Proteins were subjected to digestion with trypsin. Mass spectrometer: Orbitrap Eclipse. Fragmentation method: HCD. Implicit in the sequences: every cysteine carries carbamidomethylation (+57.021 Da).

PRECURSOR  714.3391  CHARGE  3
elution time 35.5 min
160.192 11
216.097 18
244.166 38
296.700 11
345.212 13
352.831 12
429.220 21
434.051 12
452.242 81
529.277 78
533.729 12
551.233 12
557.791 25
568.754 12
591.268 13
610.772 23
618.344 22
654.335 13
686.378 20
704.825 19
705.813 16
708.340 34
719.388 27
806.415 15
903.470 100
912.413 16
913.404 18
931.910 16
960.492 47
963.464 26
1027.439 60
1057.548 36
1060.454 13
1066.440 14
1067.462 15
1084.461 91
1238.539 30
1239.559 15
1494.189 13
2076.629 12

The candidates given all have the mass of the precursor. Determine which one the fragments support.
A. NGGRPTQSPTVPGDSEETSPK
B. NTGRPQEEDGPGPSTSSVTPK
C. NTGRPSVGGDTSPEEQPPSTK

Which one? B, NTGRPQEEDGPGPSTSSVTPK.

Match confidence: 0.99
Fragment assignments:
y9+ 903.470
b10+ 1084.461
y9++ 452.242
y11++ 529.277
b9+ 1027.439
y10+ 960.492
y2+ 244.166
y11+ 1057.548
parent-H2O+++ 708.340
b12+ 1238.539
y7+ 719.388
y19++ 963.464
y12++ 557.791
b12-H2O++ 610.772
y6+ 618.344
b4+ 429.220
b2+ 216.097
b8+ 912.413
y8+ 806.415
b10-H2O+ 1066.440
b6+ 654.335
y3+ 345.212
b11++ 591.268
b10-H2O++ 533.729